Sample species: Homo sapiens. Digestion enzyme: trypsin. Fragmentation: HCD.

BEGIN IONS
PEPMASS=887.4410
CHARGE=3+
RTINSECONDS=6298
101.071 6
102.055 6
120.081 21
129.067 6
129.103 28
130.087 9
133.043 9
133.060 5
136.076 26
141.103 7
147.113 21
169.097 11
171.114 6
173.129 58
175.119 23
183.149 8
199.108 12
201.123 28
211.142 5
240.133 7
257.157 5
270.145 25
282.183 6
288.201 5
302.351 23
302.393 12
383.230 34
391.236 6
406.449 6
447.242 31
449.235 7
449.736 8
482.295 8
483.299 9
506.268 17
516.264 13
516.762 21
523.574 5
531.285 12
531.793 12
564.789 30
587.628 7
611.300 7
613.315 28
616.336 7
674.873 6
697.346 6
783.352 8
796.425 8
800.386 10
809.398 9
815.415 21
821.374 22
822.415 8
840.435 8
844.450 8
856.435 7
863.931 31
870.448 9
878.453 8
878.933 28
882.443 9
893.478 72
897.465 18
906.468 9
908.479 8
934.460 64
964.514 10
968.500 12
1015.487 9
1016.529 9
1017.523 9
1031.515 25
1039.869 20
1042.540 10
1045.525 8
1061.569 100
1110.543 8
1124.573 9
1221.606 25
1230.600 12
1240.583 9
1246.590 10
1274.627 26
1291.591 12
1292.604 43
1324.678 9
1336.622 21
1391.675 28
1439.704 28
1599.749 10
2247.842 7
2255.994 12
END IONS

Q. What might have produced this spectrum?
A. SIEDGYRLPPPVDC[Carbamidomethyl]PAPLYELMK [0.99]

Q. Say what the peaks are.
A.
m/z 147.113: y1 +K
m/z 391.236: y3 +LM
m/z 796.425: y6 +LYE
m/z 893.478: y7 +P
m/z 447.242: y7^2
m/z 964.514: y8 +A
m/z 1061.569: y9 +P
m/z 531.285: y9^2
m/z 1221.606: y10 +C[Carbamidomethyl]
m/z 611.300: y10^2
m/z 1336.622: y11 +D
m/z 815.415: y14^2 +PPV
m/z 863.931: y15^2 +P
m/z 1230.600: y21^2
m/z 201.123: b2 +SI
m/z 821.374: b7
m/z 934.460: b8 +L
m/z 1031.515: b9 +P
m/z 516.264: b9^2
m/z 564.789: b10^2 +P
m/z 613.315: b11^2 +P
m/z 1324.678: b12 +V
m/z 1439.704: b13 +D
m/z 1599.749: b14 +C[Carbamidomethyl]
m/z 800.386: b14^2
m/z 129.103: y1-H2O
m/z 130.087: y1-NH3
m/z 1110.543: b10-H2O
m/z 173.129: a2
m/z 906.468: a8
m/z 141.103: internal PA-CO
m/z 169.097: internal PA
m/z 183.149: internal LP-CO
m/z 211.142: internal LP
m/z 282.183: internal APL
m/z 616.336: internal PLYEL
m/z 102.055: Imm-E
m/z 133.043: Imm-C(cam)
m/z 136.076: Imm-Y

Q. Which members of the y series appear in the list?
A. y1, y3, y6, y7, y8, y9, y10, y11, y14, y15 and y21.

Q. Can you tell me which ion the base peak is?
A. The ion y9 gives the peak at m/z 1061.569; it corresponds to the last 9 residues (PAPLYELMK), charge 1+.